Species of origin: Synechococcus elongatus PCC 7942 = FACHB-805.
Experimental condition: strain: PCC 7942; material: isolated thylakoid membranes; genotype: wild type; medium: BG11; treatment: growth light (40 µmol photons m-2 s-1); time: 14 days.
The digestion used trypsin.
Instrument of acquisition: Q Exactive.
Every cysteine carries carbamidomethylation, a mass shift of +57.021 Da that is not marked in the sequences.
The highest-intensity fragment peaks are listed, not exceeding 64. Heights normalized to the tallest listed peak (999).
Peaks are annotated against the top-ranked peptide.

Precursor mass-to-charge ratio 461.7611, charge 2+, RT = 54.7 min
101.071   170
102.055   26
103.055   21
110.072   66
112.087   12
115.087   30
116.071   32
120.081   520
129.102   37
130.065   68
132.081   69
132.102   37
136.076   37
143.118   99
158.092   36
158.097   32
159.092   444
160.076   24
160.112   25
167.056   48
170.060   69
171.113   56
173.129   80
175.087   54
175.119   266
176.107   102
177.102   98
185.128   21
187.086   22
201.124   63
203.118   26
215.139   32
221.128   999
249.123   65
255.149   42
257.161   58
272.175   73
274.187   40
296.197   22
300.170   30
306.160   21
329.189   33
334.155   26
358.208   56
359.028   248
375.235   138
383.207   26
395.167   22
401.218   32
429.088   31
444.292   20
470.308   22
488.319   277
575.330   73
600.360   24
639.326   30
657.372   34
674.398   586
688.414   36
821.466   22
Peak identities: 112.09 -> immonium R-NH3, 120.08 -> immonium F, 158.09 -> y1-NH3+, 159.09 -> immonium W, 173.13 -> int. TV-CO, 175.12 -> y1+, 201.12 -> int. TV, 215.14 -> int. LT, 221.13 -> a2+, 249.12 -> b2+, 257.16 -> y2-NH3+, 272.18 -> int. WL-CO, 274.19 -> y2+, 300.17 -> int. WL, 306.16 -> int. FW-CO, 329.19 -> y5-NH3++, 334.16 -> int. FW, 358.21 -> y3-NH3+, 375.24 -> y3+, 383.21 -> int. WLT-H2O, 401.22 -> int. WLT, 470.31 -> y4-H2O+, 488.32 -> y4+, 657.37 -> y5-NH3+, 674.40 -> y5+, 821.47 -> y6+
Sequence: TFWLTVR [almost certain, 99%]
Mods: none | Chemical formula: C45H67N11O10 | Monoisotopic mass: 921.5072 Da | Mass error: +0.4 ppm | Share of listed intensity explained: 69% | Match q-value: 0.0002